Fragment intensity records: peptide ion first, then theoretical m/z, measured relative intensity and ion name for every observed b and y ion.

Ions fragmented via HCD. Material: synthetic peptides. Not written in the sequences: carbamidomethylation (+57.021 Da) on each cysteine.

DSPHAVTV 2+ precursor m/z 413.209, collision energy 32
#1 110.071		8 <H immonium>
#2 118.086		70 <y1>
#3 203.066		16 <b2>
#4 219.134		59 <y2>
#5 254.611		2 <b5++>
#6 304.145		3 <b6++>
#7 437.178		54 <b4>
#8 508.215		100 <b5>
#9 526.298		4 <y5>
#10 607.283		52 <b6>
#11 623.351		11 <y6>
#12 708.331		14 <b7>

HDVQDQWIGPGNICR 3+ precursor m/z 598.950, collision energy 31
#1 175.119		11 <y1>
#2 253.093		7 <b2>
#3 298.127		2 <b5++>
#4 335.150		3 <y2>
#5 352.162		7 <b3>
#6 358.679		27 <y6++>
#7 387.190		13 <y7++>
#8 448.234		3 <y3>
#9 455.196		11 <b7++>
#10 480.220		3 <b4>
#11 540.249		2 <b9++>
#12 562.277		8 <y4>
#13 595.247		12 <b5>
#14 619.298		18 <y5>
#15 716.351		41 <y6>
#16 723.306		55 <b6>
#17 773.372		100 <y7>
#18 886.456		18 <y8>
#19 909.385		35 <b7>
#20 1022.469		3 <b8>
#21 1079.490		2 <b9>

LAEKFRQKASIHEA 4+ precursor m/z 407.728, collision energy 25
#1 185.128		7 <b2>
#2 219.098		2 <y2>
#3 356.156		3 <y3>
#4 358.214		1 <b9+++>
#5 396.216		1 <y10+++>
#6 437.251		3 <b7++>
#7 438.914		6 <y11+++>
#8 470.605		15 <b12+++>
#9 481.928		28 <y12+++>
#10 501.298		3 <b8++>
#11 505.607		100 <y13+++>
#12 513.619		3 <b13+++>
#13 520.286		2 <y9++>
#14 556.273		4 <y5>
#15 580.333		1 <b10++>
#16 593.820		7 <y10++>
#17 627.310		2 <y6>
#18 657.867		6 <y11++>
#19 722.389		1 <y12++>

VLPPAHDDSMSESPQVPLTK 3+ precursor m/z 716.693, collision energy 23
#1 147.113		3 <y1>
#2 213.160		27 <b2>
#3 391.742		35 <y7++>
#4 435.258		14 <y8++>
#5 458.297		24 <y4>
#6 543.295		2 <y10++>
#7 557.366		4 <y5>
#8 683.801		2 <b13++>
#9 685.424		1 <y6>
#10 782.477		36 <y7>
#11 796.357		1 <b15++>
#12 845.891		4 <b16++>
#13 869.509		16 <y8>
#14 919.933		4 <y17++>
#15 968.459		100 <y18++>
#16 998.552		4 <y9>
#17 1063.488		3 <b10>
#18 1085.584		3 <y10>
#19 1366.594		2 <b13>

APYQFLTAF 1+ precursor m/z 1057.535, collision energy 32
#1 166.086		4 <y1>
#2 169.097		40 <b2>
#3 237.123		6 <y2>
#4 332.160		37 <b3>
#5 338.171		4 <y3>
#6 460.219		100 <b4>
#7 607.287		58 <b5>
#8 720.372		17 <b6>
#9 821.419		10 <b7>
#10 892.456		4 <b8>

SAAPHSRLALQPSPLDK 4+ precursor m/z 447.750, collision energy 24
#1 147.113		9 <y1>
#2 159.076		16 <b2>
#3 230.114		7 <b3>
#4 236.642		9 <y4++>
#5 262.140		12 <y2>
#6 328.684		23 <y6++>
#7 354.183		2 <b7++>
#8 375.224		5 <y3>
#9 378.212		30 <b11+++>
#10 410.563		2 <b12+++>
#11 410.725		2 <b8++>
#12 439.574		9 <b13+++>
#13 446.243		30 <b9++>
#14 472.277		98 <y4>
#15 487.944		9 <y13+++>
#16 502.785		47 <b10++>
#17 520.295		16 <y14+++>
#18 543.974		21 <y15+++>
#19 559.309		26 <y5>
#20 566.815		100 <b11++>
#21 567.653		9 <y16+++>
#22 656.361		53 <y6>
#23 658.857		2 <b13++>